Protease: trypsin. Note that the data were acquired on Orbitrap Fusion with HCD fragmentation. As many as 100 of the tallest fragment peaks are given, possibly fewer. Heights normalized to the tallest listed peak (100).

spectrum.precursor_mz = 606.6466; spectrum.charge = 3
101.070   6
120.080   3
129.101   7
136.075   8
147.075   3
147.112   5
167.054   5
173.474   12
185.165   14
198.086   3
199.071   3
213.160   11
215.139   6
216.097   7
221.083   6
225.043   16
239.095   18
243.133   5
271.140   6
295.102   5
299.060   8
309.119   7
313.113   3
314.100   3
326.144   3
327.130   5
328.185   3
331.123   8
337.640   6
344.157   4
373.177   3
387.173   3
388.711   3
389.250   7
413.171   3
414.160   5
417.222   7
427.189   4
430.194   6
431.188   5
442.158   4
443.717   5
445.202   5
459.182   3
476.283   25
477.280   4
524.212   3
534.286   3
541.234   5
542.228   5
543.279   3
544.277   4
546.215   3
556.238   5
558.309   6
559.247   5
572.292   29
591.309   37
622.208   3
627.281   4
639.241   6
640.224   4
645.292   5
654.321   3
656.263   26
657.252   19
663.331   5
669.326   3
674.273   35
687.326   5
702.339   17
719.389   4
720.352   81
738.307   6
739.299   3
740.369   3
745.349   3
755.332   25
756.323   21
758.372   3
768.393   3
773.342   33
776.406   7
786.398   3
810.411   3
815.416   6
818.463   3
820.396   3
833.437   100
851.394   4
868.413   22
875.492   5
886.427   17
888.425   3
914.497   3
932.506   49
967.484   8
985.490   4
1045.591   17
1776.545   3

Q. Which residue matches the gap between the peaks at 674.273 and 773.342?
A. Gap of 99.069 observed, consistent with residue mass 99.068 for valine (V).

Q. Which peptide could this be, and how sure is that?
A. {"QSQSQDVLVLEDSK[+114.0429]K": "99%"}

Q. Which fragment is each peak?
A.
mz,ion
833.437,y6
720.352,y5
932.506,y7
591.309,y4
674.273,b6
773.342,b7
656.263,b6-H2O
476.283,y3
755.332,b7-H2O
868.413,b8-H2O
756.323,b7-NH3
657.252,b6-NH3
1045.591,y8
886.427,b8
702.339,y5-H2O
185.165,int. VL-CO
213.160,int. VL
967.484,b9-H2O
331.123,int. SQD
129.101,y1-H2O
389.250,y2
216.097,b2
417.222,y6++
215.139,int. LE-CO
430.194,int. SQDV
101.070,a1
243.133,int. LE
541.234,b5-H2O
327.130,b3-NH3
147.112,y1
445.202,int. DSK[+114.0429]
431.188,b4
414.160,b4-NH3
559.247,b5
985.490,b9
344.157,b3
328.185,int. DVL
198.086,b2-H2O
326.144,b3-H2O
914.497,y7-H2O
199.071,b2-NH3
459.182,int. QSQD
313.113,int. SQD-H2O
745.349,a7

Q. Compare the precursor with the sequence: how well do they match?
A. The calculated m/z comes out at 606.6462, for an error of +0.7 ppm.

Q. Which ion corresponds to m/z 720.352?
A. m/z 720.352 is labelled y5, which refers to the last 5 residues (EDSKK), charge 1+.